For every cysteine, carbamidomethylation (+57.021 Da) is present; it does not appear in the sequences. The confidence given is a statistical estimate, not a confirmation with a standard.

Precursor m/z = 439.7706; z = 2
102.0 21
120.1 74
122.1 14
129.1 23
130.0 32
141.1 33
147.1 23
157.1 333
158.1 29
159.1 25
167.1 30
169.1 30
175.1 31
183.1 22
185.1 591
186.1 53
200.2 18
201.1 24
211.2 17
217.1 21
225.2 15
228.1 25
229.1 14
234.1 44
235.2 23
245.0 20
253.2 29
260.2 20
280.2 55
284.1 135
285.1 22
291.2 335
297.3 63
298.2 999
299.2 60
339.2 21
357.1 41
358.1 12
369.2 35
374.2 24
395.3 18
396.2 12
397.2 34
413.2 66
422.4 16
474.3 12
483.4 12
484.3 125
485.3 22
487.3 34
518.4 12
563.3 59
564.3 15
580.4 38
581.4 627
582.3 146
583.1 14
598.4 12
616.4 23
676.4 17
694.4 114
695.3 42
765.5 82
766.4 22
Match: LALPADIR[Label:13C(6)15N(4)], probability 99%
PTMs: a heavy SILAC label on R8
Molecular formula: C33[13C]6H69N7[15N]4O11
Calculated monoisotopic mass: 877.5261 Da
Mass error: +0.7 ppm
Matched intensity: 69%
Backbone bonds with an ion: 4 of 7
Observed mass: 877.527 Da
Residues whose order the peaks leave open: A2-L3, D6-R8
Fragment matches:
102.0 21 ?
120.1 74 ?
122.1 14 ?
129.1 23 ?
130.0 32 ?
141.1 33 ?
147.1 23 ?
157.1 333 a2
158.1 29 ?
159.1 25 ?
167.1 30 ?
169.1 30 ?
175.1 31 ?
183.1 22 ?
185.1 591 y1 or b2
186.1 53 ?
200.2 18 ?
201.1 24 ?
211.2 17 ?
217.1 21 ?
225.2 15 ?
228.1 25 ?
229.1 14 ?
234.1 44 ?
235.2 23 ?
245.0 20 ?
253.2 29 ?
260.2 20 ?
280.2 55 ?
284.1 135 ?
285.1 22 ?
291.2 335 y5++
297.3 63 ?
298.2 999 y2 or b3
299.2 60 ?
339.2 21 ?
357.1 41 ?
358.1 12 ?
369.2 35 ?
374.2 24 ?
395.3 18 ?
396.2 12 ?
397.2 34 ?
413.2 66 y3
422.4 16 ?
474.3 12 ?
483.4 12 ?
484.3 125 y4
485.3 22 y4 13C
487.3 34 ?
518.4 12 ?
563.3 59 ?
564.3 15 ?
580.4 38 ?
581.4 627 y5
582.3 146 y5 13C
583.1 14 ?
598.4 12 ?
616.4 23 ?
676.4 17 ?
694.4 114 y6 or b7
695.3 42 ?
765.5 82 y7
766.4 22 y7 13C

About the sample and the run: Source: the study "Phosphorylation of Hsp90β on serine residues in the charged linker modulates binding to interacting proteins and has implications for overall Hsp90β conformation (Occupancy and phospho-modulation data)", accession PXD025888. Biological source: Homo sapiens. What were the spectra measured on? Orbitrap Fusion. MS2 resolution: low (0.5 m/z tolerance).